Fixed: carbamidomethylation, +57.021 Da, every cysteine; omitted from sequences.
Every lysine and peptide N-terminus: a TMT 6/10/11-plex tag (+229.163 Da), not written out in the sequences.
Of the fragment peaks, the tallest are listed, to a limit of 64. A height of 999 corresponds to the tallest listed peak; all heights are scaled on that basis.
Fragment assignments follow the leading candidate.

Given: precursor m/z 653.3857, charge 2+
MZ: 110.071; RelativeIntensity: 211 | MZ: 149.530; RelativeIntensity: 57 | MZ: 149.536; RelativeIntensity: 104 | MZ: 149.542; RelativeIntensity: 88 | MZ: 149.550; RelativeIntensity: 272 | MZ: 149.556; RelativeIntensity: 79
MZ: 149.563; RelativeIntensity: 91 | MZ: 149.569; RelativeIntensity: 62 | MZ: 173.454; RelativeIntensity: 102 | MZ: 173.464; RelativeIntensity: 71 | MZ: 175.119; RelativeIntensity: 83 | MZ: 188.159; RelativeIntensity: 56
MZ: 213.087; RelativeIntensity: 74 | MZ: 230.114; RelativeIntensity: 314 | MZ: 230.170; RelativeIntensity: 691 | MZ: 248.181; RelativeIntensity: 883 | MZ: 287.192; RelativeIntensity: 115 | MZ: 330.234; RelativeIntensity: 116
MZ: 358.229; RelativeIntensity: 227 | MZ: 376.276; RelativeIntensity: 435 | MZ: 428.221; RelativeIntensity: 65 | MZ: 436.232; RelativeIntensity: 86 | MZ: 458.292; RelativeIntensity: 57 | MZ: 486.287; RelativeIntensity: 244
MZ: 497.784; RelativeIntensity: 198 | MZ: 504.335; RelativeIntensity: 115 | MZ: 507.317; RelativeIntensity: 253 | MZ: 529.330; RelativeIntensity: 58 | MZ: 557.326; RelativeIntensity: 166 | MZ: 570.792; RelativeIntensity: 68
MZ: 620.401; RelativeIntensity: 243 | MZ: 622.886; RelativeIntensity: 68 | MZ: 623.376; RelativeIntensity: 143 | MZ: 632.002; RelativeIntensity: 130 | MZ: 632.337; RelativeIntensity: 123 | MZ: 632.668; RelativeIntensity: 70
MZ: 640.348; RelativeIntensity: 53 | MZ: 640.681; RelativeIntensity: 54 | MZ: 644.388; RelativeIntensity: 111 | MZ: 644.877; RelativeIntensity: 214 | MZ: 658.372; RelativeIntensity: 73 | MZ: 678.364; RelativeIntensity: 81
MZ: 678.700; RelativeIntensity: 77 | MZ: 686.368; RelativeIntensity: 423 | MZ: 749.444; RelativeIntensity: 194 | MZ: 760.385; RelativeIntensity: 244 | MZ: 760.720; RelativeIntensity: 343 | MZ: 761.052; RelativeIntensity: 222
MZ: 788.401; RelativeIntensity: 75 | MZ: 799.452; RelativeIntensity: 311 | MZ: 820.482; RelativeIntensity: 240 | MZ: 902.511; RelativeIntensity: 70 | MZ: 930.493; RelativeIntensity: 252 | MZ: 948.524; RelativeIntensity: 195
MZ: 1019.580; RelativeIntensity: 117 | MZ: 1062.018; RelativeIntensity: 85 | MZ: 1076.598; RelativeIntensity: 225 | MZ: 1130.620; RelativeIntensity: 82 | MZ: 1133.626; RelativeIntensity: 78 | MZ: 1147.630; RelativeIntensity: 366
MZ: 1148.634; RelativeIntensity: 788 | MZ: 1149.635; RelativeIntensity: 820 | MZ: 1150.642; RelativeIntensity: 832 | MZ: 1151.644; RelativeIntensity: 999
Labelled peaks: {"376.276": "y1 +K", "507.317": "y2 +M", "620.401": "y3 +L", "749.444": "y4 +E", "820.482": "y5 +A", "1019.580": "y7 +AQ", "287.192": "b1 +G", "358.229": "b2 +A", "486.287": "b3 +Q", "557.326": "b4 +A", "686.368": "b5 +E", "799.452": "b6 +L", "930.493": "b7 +M", "330.234": "a2", "458.292": "a3", "529.330": "a4", "658.372": "a5", "644.877": "p-NH3++", "230.170": "cleaved tag"}
Peptide candidates: {"GAQAELMK": "99%"}
Modifications: only the fixed ones
Theoretical neutral mass: 1304.7528 Da
Precursor error: +3.1 ppm
Bonds covered: 7 of 7
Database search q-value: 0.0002
Organism: Homo sapiens

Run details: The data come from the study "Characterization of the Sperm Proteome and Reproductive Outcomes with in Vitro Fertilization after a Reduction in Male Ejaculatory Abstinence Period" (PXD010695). Derived from Homo sapiens. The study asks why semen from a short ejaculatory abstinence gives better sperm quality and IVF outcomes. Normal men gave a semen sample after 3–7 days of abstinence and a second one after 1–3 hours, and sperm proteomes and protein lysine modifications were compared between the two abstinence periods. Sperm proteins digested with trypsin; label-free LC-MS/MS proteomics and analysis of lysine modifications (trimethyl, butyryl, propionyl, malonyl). Recorded for this sample: material: sperm from semen; clinical group: normal. The digesting enzyme was trypsin. Run on Orbitrap Fusion, fragmented with HCD.